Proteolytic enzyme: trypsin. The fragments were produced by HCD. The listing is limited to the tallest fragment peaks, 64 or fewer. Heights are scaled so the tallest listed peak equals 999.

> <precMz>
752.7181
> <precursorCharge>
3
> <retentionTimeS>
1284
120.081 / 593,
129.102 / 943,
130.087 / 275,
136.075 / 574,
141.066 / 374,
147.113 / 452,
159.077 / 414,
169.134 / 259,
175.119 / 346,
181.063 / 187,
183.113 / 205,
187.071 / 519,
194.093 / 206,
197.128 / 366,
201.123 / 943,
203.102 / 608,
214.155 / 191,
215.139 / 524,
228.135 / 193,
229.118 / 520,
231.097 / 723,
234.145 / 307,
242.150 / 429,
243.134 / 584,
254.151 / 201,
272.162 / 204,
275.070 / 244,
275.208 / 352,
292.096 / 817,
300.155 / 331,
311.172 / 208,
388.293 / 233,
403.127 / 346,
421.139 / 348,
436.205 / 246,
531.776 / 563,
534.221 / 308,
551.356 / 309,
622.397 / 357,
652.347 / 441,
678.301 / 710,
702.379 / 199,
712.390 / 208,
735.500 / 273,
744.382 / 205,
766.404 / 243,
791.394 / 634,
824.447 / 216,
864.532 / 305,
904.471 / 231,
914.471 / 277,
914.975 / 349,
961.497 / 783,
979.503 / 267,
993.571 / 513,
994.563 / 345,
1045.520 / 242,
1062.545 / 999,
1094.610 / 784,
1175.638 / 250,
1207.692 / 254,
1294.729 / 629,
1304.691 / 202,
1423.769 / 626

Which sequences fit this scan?
SDLEM[Oxidation]QIESLTEELAYLKK (95%)

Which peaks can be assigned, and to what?
- 129.102: y1-H2O
- 1094.610: y9
- 1294.729: y11
- 1423.769: y12
- 136.075: Imm-Y
- 993.571: y8
- 147.113: y1
- 622.397: y5
- 275.208: y2
- 551.356: y4
- 130.087: y1-NH3
- 1207.692: y10
- 388.293: y3
- 824.447: y14-NH3(2+)
- 712.390: y12(2+)